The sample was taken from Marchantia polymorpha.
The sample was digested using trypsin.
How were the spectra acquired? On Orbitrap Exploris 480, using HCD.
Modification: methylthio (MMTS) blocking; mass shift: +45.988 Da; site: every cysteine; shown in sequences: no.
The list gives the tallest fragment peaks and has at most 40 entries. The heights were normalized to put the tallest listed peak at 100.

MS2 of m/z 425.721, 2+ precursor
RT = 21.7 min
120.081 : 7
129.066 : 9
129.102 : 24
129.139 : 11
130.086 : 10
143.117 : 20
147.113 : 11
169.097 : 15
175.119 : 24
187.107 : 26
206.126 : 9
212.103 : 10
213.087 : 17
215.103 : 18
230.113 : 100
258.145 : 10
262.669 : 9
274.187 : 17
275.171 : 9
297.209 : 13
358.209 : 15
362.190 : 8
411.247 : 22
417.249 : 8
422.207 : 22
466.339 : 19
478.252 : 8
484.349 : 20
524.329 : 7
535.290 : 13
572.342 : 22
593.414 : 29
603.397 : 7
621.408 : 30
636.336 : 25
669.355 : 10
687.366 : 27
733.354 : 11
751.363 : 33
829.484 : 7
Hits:
1. VDTLM[+15.9949]QK 99%
Calculated monoisotopic mass: 849.4266 Da; Matched intensity: 39%; From protein: Dolichyl-diphosphooligosaccharide--protein glycosyltransferase subunit 1 (AXG93_4476s1080, A0A176W6K3); Observed mass: 849.427 Da
Fragment assignments:
mz,ion
147.113,y1
275.171,y2
422.207,y3
535.290,y4
636.336,y5
751.363,y6
215.103,b2
129.102,y1-H2O
130.086,y1-NH3
258.145,y2-NH3
358.209,y3-CH4SO
572.342,y5-CH4SO
687.366,y6-CH4SO
733.354,y6-H2O
187.107,a2